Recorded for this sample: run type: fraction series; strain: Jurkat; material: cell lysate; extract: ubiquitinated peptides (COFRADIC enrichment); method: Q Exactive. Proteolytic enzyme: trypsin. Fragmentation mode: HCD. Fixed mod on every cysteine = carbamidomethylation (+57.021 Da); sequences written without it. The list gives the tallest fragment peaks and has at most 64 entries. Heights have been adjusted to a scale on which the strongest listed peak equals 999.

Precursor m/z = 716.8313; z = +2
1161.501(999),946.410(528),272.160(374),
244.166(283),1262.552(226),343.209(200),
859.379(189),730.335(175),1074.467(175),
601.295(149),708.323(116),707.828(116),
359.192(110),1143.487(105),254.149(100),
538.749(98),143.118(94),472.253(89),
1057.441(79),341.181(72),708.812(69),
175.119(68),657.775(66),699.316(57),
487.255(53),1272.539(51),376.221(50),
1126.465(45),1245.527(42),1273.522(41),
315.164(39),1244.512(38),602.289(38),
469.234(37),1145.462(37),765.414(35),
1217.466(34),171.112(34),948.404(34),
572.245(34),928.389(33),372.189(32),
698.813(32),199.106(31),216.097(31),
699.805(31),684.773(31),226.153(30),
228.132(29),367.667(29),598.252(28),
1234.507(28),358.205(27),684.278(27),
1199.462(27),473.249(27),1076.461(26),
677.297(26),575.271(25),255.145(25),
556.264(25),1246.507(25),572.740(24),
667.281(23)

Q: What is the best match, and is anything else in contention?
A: (ac)-KTSQSEEEEAPR
Match probability: 0.85
Runners-up: K(ac)TSQSEEEEAPR (0.10)
The peaks do not settle the modification site.

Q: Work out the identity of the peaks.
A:
143.118,a1
171.112,b1
175.119,y1
216.097,int SQ
244.166,a2
254.149,b2-18
255.145,y2-17
272.160,b2
341.181,b3-18
343.209,y3
359.192,b3
469.234,b4-18
472.253,y4
487.255,b4
572.245,b10-18^2
572.740,b10-17^2
601.295,y5
707.828,precursor-18^2
708.323,precursor-17^2
730.335,y6
859.379,y7
928.389,y8-18
946.410,y8
1057.441,y9-17
1074.467,y9
1143.487,b10-18
1161.501,b10
1245.527,y11-17
1262.552,y11

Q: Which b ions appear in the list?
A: b1, b2, b3, b4 and b10.

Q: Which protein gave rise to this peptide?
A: [F-actin]-monooxygenase MICAL3 (MICAL3, Q7RTP6), residues 683 to 694.

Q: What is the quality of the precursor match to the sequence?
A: The computed m/z is 716.8312; the error is therefore +0.2 ppm.

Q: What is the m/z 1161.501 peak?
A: The peak at m/z 1161.501 is the ion b10, which here means the first 10 residues (KTSQSEEEEA), charge 1+.